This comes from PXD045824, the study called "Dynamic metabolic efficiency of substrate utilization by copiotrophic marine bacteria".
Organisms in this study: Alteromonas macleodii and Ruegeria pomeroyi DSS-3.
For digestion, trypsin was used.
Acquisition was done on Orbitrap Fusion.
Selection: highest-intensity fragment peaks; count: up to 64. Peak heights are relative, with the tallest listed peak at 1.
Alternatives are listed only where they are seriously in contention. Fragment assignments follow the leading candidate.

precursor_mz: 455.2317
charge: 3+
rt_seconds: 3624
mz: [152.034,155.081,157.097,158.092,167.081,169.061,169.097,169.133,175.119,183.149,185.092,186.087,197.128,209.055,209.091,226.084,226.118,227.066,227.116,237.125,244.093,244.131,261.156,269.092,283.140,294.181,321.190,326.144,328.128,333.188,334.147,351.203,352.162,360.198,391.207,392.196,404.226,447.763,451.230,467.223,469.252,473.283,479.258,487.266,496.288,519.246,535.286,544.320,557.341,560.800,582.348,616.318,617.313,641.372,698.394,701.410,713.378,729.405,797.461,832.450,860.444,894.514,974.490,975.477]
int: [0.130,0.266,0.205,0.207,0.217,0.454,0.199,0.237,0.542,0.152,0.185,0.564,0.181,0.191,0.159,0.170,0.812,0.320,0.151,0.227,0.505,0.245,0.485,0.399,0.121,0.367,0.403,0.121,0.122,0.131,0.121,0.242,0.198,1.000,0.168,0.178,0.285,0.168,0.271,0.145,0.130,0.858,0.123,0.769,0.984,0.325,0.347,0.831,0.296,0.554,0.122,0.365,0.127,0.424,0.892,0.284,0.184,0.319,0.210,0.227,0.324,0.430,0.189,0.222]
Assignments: [(487.266, "y8++"), (560.800, "y9++"), (244.093, "b2"), (261.156, "y2"), (616.318, "y5-NH3"), (227.066, "b2-NH3"), (244.131, "y2-NH3"), (392.196, "y3"), (226.084, "b2-H2O")]
Potential peptides:
1. DQFSRPQLMNK - 0.90
PTMs: none; Error: +1.4 ppm; Explained intensity: 17%; Bonds covered: 4 of 10; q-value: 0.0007; From protein: Lipoprotein, putative (SPO1320, Q5LTU2); Organism: Ruegeria pomeroyi; Order taken from the database: D1-Q2, S4-L8, N10-K11
Another precursor seems to contribute: ANPSPPVGPALGQR/3 at m/z 454.25, with y1 175.119, b2 186.087, b3 283.140, y3 360.198, b5 467.223, y4 473.283, y5 544.320, y6 641.372, y7 698.394, y8 797.461, y9 894.514